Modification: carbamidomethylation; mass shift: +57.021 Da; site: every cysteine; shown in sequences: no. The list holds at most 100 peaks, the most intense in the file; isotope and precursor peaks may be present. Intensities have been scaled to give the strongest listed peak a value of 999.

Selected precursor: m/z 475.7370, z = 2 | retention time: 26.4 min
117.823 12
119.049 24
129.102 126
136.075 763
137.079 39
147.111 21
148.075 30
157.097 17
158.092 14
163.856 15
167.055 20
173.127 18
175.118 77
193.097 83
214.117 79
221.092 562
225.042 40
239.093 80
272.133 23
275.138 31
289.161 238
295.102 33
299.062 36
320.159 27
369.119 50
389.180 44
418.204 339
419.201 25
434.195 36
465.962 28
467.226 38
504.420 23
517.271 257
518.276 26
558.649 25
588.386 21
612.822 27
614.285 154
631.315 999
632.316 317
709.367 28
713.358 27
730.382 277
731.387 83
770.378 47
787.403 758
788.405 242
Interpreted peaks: 129.102 (internal GV-CO) | 136.075 (imm. Y) | 137.079 (imm. Y+i) | 157.097 (internal GV) | 158.092 (y1-NH3) | 175.118 (y1) | 193.097 (a2) | 214.117 (internal VN) | 221.092 (b2) | 272.133 (y2-NH3) | 289.161 (y2) | 320.159 (b3) | 418.204 (y3) | 467.226 (parent-NH3²⁺) | 517.271 (y4) | 518.276 (y4+i) | 614.285 (y5-NH3) | 631.315 (y5) | 632.316 (y5+i) | 713.358 (y6-NH3) | 730.382 (y6) | 731.387 (y6+i) | 770.378 (y7-NH3) | 787.403 (y7) | 788.405 (y7+i)
Leading candidate: YGVNVENR, 0.99
PTMs: none | Elemental formula: C40H63N13O14 | Source protein: MORC family CW-type zinc finger protein 1 (MORC1, Q86VD1) | Residues: 356-363 | Protein's organism: Homo sapiens | Precursor neutral mass: 949.459 Da

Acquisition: This sample is of Homo sapiens origin. Fragmentation method: HCD.